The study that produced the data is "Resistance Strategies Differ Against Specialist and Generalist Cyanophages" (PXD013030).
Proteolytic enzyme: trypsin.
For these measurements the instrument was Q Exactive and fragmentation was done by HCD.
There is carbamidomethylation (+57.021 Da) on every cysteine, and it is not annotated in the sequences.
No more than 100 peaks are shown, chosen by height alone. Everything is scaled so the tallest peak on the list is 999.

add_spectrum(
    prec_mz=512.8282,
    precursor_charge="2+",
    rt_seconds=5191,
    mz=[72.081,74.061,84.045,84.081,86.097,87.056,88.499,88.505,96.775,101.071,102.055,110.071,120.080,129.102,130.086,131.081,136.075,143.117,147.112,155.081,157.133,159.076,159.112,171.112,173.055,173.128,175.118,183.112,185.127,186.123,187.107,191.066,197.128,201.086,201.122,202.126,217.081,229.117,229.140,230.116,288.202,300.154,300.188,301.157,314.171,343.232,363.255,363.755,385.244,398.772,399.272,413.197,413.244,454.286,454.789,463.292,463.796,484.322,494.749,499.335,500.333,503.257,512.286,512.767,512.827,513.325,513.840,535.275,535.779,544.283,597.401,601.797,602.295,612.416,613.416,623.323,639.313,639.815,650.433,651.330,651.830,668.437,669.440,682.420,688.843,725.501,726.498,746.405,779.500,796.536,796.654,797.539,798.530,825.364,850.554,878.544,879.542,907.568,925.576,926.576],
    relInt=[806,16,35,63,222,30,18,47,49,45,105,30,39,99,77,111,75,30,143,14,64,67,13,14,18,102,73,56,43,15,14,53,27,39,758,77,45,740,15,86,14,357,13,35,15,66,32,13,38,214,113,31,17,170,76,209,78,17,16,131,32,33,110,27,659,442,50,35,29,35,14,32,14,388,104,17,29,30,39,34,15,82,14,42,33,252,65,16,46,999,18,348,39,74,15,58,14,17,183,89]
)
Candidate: no reliable match
Precursor neutral mass: 1023.642 Da